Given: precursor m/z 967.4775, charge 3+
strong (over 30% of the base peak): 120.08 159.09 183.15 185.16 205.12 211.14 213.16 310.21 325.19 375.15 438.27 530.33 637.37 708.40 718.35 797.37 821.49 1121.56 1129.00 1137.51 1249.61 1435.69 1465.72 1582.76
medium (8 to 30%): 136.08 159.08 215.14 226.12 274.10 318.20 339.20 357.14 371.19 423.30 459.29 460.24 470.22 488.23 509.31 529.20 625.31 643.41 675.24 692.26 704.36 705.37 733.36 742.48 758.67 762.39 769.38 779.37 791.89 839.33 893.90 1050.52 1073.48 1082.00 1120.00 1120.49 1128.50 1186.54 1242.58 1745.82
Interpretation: TGDTIATHPGVAQWFYNDGNQPLVIVS
Certainty: 0.99
Molecular formula: C131H194N34O41; Monoisotopic mass: 2899.4141 Da; Precursor error: -1.2 ppm; Intensity explained: 74%; Measured neutral mass: 2899.411 Da; Specificity: one end was not made by the enzyme
Ions assigned:
120.08: F immonium
136.08: Y immonium
159.08: b(2)
159.09: W immonium
183.15: int(PL-CO)
185.16: int(LV-CO)
205.12: y(2)
211.14: int(PL)
213.16: int(LV)
215.14: int(TI)
226.12: int(QP)
274.10: b(3)
310.21: int(PLV)
318.20: y(3)
325.19: int(PGVA)
339.20: int(QPL)
357.14: b(4)-H2O
375.15: b(4)
423.30: int(PLVI)
438.27: int(QPLV)
460.24: a(5)
470.22: b(5)-H2O
488.23: b(5)
625.31: b(13) 2+
718.35: b(14) 2+
769.38: a(8)
779.37: b(8)-H2O
791.89: b(15) 2+
797.37: b(8)
1050.52: b(11)
1073.48: b(20) 2+
1121.56: b(12)
1128.50: b(21)-H2O 2+
1129.00: b(21)-NH3 2+
1137.51: b(21) 2+
1242.58: b(23) 2+
1249.61: b(13)
1435.69: b(14)
1465.72: y(13)
1582.76: b(15)
1745.82: b(16)

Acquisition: The study tests bulk oilseed protein isolates from rapeseed, cottonseed and soybean as cheap replacements for recombinant albumin in serum-free media for bovine muscle stem cells. The isolates were characterized by shotgun proteomics to relate their protein composition to their function in culture. Conditions of this sample: organism: Brassica napus; material: rapeseed protein isolate; extract: alkaline extraction, acid precipitation, soluble at pH 7.2, ultrafiltration 3 kDa. Digest: trypsin. Acquisition details: instrument Orbitrap Exploris 480, fragmentation HCD.